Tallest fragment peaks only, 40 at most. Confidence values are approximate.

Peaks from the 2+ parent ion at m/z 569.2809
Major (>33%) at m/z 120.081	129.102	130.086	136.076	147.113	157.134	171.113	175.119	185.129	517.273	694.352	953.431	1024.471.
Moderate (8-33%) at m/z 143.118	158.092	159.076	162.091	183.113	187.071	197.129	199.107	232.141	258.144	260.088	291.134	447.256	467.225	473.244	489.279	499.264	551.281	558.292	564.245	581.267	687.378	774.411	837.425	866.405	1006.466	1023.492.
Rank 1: IASGDLNYER
P(correct): 99%
Modified residues: none
Theoretical neutral mass: 1136.5462 Da
Error: +0.9 ppm
Intensity explained: 45%
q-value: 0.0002
Protein match: Uncharacterized protein (TDE_2598, Q73JH7)
Position in protein: 170-179
Organism: Treponema denticola
Precursor neutral mass: 1136.547 Da
Residues the ladder does not order: G4-D5, Y8-E9
Matched peaks: [(136.076, "Y immonium"), (157.134, "a2"), (158.092, "y1-17"), (159.076, "internal AS"), (175.119, "y1"), (185.129, "b2"), (260.088, "internal SGD"), (467.225, "y3"), (564.245, "y4-17"), (581.267, "y4"), (694.352, "y5"), (866.405, "y7"), (953.431, "y8"), (1006.466, "y9-18"), (1024.471, "y9")]

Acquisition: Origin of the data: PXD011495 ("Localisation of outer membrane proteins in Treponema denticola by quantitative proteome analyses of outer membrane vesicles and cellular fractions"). Origin (species): Treponema denticola ATCC 35405. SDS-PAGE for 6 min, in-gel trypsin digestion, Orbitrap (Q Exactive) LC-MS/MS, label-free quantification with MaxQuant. Recorded for this sample: strain: ATCC 35405. The peptides come from proteins digested with trypsin. MS used: Q Exactive.